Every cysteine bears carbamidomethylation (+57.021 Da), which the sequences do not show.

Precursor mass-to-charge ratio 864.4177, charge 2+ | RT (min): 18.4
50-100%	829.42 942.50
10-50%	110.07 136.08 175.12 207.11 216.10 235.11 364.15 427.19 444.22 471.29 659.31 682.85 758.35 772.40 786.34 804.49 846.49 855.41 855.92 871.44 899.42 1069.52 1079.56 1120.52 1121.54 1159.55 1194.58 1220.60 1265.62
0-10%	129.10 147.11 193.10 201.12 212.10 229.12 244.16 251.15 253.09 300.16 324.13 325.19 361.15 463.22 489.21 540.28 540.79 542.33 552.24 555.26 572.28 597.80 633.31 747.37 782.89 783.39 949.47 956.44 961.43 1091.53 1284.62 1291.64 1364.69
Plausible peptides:
* YAEVADHLGLSQPGDR: 99%
Mods: none | Intensity explained: 76% | Bonds covered: 13 of 15 | Source protein: Aldehyde-alcohol dehydrogenase (VC_2033, Q9KQG5) | Position in protein: 774-789 | Observed mass: 1726.821 Da | Order not fixed by the main ion series: P13-D15
Labelled peaks: 110.07 is imm(H), 136.08 is imm(Y), 175.12 is y1, 201.12 is internal-LS, 207.11 is a2, 216.10 is internal-SQ, 229.12 is internal-EV, 235.11 is b2, 251.15 is internal-HL, 253.09 is internal-DH, 300.16 is internal-AEV, 324.13 is internal-ADH, 364.15 is b3, 427.19 is y4-NH3, 444.22 is y4, 463.22 is b4, 540.28 is y10++, 555.26 is y5-NH3, 572.28 is y5, 597.80 is y11++, 633.31 is y12++, 659.31 is y6, 682.85 is y13++, 747.37 is y14++, 758.35 is a7, 772.40 is y7, 782.89 is y15++, 783.39 is y15++ iso1, 786.34 is b7, 829.42 is y8, 855.41 is parent-H2O++, 855.92 is parent-NH3++, 899.42 is b8, 942.50 is y9, 956.44 is b9, 1069.52 is b10, 1079.56 is y10, 1194.58 is y11, 1265.62 is y12, 1284.62 is b12, 1364.69 is y13

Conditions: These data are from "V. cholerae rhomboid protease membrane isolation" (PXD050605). The sample originates from Vibrio cholerae O1 biovar El Tor str. N16961. Membrane fractions of Vibrio cholerae wild type, a glpG deletion mutant and an rssP insertion mutant were compared by label-free proteomics. The aim was to find proteins that need the rhomboid proteases GlpG or RssP for membrane localization. The sample: strain: N16961; material: membrane fraction; fraction: gel band 10. The sample was digested using trypsin. The instrument was Orbitrap Fusion Lumos.